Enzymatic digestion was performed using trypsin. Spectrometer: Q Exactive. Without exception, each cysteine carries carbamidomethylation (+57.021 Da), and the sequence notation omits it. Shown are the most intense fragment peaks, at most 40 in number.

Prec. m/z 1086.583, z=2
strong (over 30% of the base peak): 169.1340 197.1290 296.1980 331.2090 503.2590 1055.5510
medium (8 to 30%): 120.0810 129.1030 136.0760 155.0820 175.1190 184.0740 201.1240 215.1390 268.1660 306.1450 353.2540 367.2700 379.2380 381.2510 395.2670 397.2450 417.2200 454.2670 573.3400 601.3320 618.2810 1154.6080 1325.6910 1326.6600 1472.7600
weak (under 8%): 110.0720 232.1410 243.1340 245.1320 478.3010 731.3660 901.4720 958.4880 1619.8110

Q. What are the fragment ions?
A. y(1) 175.1190, y(2) 232.1410, y(3) 331.2090, y(5) 503.2590, y(6) 618.2810, y(7) 731.3660, y(9) 901.4720, y(10) 958.4880, y(11) 1055.5510, y(12) 1154.6080, y(14) 1325.6910, y(15) 1472.7600, y(16) 1619.8110, b(2) 197.1290, b(3) 296.1980, b(4) 395.2670, b(5)-18 478.3010, a(2) 169.1340, a(4) 367.2700, PG internal 155.0820, VT internal 201.1240, TGF internal 306.1450, PVVT internal 397.2450, PVVTG internal 454.2670, PVVTGF internal 601.3320, Imm-F 120.0810

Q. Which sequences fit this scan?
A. VPVVTGFFGNVPGGLLDGDVGR, 90%

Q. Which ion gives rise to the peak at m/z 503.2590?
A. At m/z 503.2590: y(5), corresponding to the last 5 residues (GDVGR), charge 1+.

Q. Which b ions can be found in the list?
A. b2, b3 and b4.

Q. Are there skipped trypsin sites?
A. Zero missed sites.